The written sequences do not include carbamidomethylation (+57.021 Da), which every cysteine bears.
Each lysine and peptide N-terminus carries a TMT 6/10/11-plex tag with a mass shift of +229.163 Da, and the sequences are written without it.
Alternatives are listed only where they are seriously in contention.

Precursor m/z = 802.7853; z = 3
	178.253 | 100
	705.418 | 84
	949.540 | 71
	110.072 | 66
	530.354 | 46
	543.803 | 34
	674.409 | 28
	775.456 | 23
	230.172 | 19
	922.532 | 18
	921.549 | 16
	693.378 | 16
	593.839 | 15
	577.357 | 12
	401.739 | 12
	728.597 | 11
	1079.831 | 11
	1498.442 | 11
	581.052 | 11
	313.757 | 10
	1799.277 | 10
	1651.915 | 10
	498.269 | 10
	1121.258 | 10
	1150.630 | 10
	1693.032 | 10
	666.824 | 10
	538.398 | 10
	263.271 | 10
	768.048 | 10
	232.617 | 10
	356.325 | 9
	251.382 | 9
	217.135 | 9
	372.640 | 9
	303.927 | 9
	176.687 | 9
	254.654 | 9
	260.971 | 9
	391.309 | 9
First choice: FLSQPFHVAEVFTGSPGK, probability 99%
Elemental formula: C108[13C]8H174N24[15N]2O29
Calculated monoisotopic mass: 2405.3149 Da
Matched intensity: 55%
Bond coverage: 10 of 17
Protein: ATP synthase subunit beta (atpD, B8FZ34)
Position in protein: 403-420
Fragment ions: 110.072: imm(H) | 230.172: tag ion | 530.354: y3 | 543.803: b7^2 | 577.357: b3 | 674.409: y5 | 693.378: b10^2 | 705.418: b4 | 775.456: y6 | 921.549: a6 | 922.532: y7 | 949.540: b6 | 1150.630: y9

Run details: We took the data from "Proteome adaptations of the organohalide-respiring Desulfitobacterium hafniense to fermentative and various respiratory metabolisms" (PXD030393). Species sampled: Desulfitobacterium hafniense DCB-2. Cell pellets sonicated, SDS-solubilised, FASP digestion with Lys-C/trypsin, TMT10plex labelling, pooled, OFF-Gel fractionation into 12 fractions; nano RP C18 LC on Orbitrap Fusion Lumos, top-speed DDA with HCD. Sample details: strain: DCB-2; material: cells; extract: OFF-Gel peptide fraction; fraction: 09. For digestion, trypsin was used. How were the spectra acquired? On Orbitrap Fusion Lumos, using HCD.